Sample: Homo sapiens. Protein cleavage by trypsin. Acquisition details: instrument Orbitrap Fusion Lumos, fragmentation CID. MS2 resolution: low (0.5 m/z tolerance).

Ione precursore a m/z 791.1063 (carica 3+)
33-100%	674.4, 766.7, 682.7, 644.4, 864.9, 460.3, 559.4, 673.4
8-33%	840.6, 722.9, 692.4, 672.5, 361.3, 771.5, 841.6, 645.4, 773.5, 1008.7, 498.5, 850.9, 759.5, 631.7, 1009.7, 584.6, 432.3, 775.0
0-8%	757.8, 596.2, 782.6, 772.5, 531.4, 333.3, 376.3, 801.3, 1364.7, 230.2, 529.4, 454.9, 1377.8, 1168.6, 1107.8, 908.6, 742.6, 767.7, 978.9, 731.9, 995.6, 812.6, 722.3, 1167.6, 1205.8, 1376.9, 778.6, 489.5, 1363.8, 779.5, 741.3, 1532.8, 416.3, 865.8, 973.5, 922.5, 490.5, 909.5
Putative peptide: [+229.1629]-SVIDPVPAPVGDSHVD[-18.0106]GAAK[+229.1629] (0.80); or none of these (0.20)
Interpreted peaks: y1 (376.3) | y5 (672.5) | y6 (771.5) | y7 (908.6) | y7 2+ (454.9) | y8 (995.6) | y8 2+ (498.5) | y10 (1167.6) | y10 2+ (584.6) | y12 (1363.8) | y12 2+ (682.7) | y14 2+ (766.7) | y16 2+ (864.9) | b2 (416.3) | b3 (529.4) | b4 (644.4) | b6 (840.6) | b8 (1008.7) | b11 2+ (631.7) | b12 (1376.9) | b15 2+ (850.9) | y12-H2O 2+ (673.4) | a6 (812.6) | b4 13C (645.4) | y6 13C (772.5) | b6 13C (841.6) | y7 13C (909.5) | b8 13C (1009.7)